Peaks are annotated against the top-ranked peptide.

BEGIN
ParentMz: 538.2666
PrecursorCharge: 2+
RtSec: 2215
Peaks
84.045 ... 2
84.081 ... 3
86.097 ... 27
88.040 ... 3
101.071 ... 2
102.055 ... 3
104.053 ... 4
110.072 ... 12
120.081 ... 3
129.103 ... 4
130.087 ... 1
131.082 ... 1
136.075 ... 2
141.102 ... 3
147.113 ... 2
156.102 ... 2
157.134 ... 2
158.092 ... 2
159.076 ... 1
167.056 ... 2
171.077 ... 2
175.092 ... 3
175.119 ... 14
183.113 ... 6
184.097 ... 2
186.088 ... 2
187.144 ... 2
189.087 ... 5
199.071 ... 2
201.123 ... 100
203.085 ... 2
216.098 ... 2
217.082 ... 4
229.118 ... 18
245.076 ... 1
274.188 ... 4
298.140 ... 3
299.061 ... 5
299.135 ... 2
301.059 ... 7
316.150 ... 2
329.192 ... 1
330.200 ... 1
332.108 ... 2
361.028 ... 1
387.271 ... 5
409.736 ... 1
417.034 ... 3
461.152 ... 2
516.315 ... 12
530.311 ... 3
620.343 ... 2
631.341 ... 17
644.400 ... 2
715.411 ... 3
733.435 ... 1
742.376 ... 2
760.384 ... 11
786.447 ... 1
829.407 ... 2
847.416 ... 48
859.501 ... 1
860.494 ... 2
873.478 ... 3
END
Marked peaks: 84.05 = Imm-E-H2O | 86.10 = Imm-L/I | 88.04 = a1 | 102.06 = Imm-E | 158.09 = y1-NH3 | 175.12 = y1 | 189.09 = int(SE-CO) | 199.07 = int(SE-H2O) | 201.12 = a2 | 217.08 = int(SE) | 229.12 = b2 | 245.08 = int(ED) | 274.19 = y2 | 298.14 = b3-H2O | 316.15 = b3 | 332.11 = int(SED) | 387.27 = y3 | 461.15 = int(SEDE) | 516.32 = y4 | 631.34 = y5 | 742.38 = y6-H2O | 760.38 = y6 | 829.41 = y7-H2O | 847.42 = y7
Possible identities:
1. DLSEDEIVR, probability 99%
Mods: none
Precursor mass error: -0.6 ppm
Explained intensity: 73%
Measured neutral mass: 1074.519 Da
Order taken from the database: D1-L2

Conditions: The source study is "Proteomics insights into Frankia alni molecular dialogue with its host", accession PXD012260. Origin (species): Frankia alni ACN14a. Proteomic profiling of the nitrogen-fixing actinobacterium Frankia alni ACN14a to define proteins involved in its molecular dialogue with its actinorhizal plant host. Experimental condition: strain: ACN14a. The protease here was trypsin. Spectrometer: Q Exactive.